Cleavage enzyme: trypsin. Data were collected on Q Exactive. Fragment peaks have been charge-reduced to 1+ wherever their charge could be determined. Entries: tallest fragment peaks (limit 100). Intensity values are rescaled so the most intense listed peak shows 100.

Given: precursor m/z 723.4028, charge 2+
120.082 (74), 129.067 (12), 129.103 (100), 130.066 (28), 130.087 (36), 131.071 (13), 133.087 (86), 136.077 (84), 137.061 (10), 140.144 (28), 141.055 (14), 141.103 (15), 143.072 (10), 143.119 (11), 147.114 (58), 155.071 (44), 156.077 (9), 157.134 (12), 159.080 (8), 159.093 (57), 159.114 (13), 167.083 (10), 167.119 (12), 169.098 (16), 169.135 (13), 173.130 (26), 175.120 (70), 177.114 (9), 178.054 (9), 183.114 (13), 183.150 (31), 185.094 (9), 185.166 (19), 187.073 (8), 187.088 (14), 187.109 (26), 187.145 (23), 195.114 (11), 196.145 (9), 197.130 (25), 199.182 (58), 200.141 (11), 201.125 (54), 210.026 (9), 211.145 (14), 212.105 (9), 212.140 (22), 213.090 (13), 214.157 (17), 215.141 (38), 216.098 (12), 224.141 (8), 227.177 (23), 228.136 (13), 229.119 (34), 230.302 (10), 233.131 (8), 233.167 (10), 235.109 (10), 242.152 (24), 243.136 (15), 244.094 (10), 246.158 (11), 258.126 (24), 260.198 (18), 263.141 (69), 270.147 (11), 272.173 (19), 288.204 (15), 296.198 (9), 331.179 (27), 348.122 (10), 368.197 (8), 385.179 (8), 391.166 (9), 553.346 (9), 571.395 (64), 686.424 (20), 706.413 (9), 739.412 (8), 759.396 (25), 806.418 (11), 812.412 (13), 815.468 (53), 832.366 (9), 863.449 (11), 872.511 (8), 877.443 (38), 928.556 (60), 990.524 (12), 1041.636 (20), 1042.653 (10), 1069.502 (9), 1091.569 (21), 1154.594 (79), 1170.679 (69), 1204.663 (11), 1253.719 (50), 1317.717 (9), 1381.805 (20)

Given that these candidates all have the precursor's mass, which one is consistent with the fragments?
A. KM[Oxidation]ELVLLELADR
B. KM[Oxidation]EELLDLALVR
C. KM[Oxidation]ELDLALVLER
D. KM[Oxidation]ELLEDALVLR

Answer: D
Matched b and y ions: 5 for A, 6 for B, 5 for C and 9 for D.

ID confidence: 99%
Peak identities: y1 at 175.120, y2 at 288.204, y5 at 571.395, y6 at 686.424, y7 at 815.468, y8 at 928.556, y9 at 1041.636, y10 at 1170.679, y11 at 1317.717, y11-CH4SO at 1253.719, b2-CH4SO at 212.140, b2-H2O at 258.126